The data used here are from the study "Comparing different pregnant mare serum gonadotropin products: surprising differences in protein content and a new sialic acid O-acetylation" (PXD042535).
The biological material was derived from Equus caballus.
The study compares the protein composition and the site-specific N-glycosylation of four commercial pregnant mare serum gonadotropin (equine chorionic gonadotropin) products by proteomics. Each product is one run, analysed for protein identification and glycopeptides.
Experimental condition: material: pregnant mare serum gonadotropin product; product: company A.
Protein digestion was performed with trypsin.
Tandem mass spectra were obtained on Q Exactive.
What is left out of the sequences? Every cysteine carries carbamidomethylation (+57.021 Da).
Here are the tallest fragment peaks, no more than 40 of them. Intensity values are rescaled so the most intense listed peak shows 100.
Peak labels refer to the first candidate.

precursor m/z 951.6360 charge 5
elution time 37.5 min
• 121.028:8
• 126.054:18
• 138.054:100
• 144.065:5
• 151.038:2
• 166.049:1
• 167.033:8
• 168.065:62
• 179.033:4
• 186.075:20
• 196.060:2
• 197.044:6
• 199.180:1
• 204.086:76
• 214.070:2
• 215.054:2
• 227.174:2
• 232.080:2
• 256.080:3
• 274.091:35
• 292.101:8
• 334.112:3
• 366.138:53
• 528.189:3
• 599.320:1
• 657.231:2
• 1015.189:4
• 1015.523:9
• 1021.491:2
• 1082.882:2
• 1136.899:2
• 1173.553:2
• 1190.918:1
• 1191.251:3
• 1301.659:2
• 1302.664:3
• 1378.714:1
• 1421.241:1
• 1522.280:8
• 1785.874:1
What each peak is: none made
Best match: unassigned